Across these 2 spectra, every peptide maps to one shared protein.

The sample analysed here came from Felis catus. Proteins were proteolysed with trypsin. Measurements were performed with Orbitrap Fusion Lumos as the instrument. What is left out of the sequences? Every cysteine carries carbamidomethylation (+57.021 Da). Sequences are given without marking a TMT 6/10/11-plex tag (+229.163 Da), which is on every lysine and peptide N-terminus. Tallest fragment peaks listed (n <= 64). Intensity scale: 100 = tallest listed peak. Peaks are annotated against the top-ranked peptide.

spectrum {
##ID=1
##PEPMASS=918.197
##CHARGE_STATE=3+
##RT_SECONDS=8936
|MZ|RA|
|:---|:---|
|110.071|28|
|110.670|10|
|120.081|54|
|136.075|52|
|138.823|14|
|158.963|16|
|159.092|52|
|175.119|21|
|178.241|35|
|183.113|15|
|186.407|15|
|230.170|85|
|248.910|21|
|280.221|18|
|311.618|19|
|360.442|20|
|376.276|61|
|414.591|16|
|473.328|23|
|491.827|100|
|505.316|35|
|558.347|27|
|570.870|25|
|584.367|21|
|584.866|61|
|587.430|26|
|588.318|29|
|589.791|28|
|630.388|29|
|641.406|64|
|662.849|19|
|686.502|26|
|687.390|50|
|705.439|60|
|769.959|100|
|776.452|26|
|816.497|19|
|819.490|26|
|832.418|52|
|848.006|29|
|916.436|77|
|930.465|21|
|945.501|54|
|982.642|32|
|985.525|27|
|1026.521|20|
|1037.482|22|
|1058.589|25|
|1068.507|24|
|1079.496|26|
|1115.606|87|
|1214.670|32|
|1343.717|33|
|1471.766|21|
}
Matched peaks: 159.09 [imm W] | 175.12 [y1] | 230.17 [tag ion] | 491.83 [b5++] | 584.87 [b6++] | 587.43 [b1] | 641.41 [b7++] | 686.50 [b2] | 705.44 [b8++] | 769.96 [b9++] | 819.49 [b10++] | 832.42 [y7] | 848.01 [b11++] | 945.50 [y8] | 982.64 [b5] | 985.53 [y17++] | 1058.59 [y9] | 1115.61 [y10] | 1214.67 [y11] | 1343.72 [y12] | 1471.77 [y13]
Call: KVPAQWLQEVGILSAEELQR (0.99)

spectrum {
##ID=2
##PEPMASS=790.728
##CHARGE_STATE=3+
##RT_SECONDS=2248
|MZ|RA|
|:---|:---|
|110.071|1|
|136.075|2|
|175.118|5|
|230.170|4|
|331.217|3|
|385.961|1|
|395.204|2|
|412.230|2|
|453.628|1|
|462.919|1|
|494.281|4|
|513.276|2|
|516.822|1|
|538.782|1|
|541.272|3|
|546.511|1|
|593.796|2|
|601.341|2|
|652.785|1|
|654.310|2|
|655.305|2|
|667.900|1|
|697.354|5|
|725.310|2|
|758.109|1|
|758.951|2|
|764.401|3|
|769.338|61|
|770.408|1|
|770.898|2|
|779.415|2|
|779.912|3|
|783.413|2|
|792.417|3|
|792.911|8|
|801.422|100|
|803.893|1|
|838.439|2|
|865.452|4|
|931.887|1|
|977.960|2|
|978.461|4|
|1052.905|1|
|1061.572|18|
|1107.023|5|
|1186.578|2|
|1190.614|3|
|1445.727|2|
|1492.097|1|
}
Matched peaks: 136.08 [imm Y] | 175.12 [y1] | 230.17 [tag ion] | 331.22 [b1] | 412.23 [PGTR internal] | 494.28 [b2] | 541.27 [PGTRE internal] | 601.34 [y5] | 654.31 [b3] | 655.31 [b9++] | 764.40 [y6] | 769.34 [b4] | 792.42 [y14-H2O++] | 792.91 [y14-NH3++] | 801.42 [y14++] | 803.89 [b12++] | 865.45 [y7] | 977.96 [b15++] | 978.46 [b15++ iso1] | 1061.57 [y9] | 1190.61 [y10]
Call: TYCDPGTREPVTYGQLQR (0.99)

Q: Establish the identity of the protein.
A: Plectin (PYGM, A0ABI7VTX6).